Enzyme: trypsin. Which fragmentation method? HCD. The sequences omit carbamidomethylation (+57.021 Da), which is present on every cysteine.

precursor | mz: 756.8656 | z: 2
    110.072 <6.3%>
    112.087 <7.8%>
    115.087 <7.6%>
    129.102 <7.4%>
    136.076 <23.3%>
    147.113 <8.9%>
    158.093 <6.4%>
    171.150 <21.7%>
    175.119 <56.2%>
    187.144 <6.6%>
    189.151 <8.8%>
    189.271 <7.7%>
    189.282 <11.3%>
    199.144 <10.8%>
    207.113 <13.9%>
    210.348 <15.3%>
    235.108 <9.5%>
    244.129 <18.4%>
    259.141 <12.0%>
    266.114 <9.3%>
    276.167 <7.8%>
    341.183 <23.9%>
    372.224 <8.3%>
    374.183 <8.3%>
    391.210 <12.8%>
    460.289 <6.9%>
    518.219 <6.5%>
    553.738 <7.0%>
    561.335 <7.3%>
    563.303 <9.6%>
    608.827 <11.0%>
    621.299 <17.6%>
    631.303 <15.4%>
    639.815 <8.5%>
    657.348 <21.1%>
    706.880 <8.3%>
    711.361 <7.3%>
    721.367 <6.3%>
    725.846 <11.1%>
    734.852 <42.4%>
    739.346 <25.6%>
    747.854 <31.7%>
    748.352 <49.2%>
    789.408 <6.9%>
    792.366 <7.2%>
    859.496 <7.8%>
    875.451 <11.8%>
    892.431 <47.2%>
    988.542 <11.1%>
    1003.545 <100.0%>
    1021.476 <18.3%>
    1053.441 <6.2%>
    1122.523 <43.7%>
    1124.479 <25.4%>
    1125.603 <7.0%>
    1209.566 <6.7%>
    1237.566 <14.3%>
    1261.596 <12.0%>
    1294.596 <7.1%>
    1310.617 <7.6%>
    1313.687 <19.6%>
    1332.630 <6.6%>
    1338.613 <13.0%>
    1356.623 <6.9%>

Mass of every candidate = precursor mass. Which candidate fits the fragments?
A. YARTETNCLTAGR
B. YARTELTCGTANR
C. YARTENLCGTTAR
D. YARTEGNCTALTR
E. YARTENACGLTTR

D fits best.

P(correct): 99%
Annotated peaks: 175.119: y1 | 748.352: p-NH3^2 | 892.431: y8 | 1122.523: y10 | 747.854: p-H2O^2 | 1124.479: b10 | 136.076: Imm-Y | 1021.476: y9 | 621.299: b5 | 631.303: y11-NH3^2 | 1237.566: b11 | 207.113: a2 | 1338.613: b12 | 391.210: b3 | 259.141: y2-NH3 | 1261.596: y11-NH3 | 235.108: b2 | 639.815: y11^2 | 374.183: b3-NH3 | 372.224: y3-NH3 | 276.167: y2 | 112.087: Imm-R-NH3 | 1310.617: a12 | 561.335: y5 | 792.366: b7 | 553.738: b10-H2O^2 | 460.289: y4 | 1209.566: a11 | 1332.630: y12-NH3 | 518.219: b9-H2O^2 | 158.093: y1-NH3 | 721.367: y6 | 1053.441: b9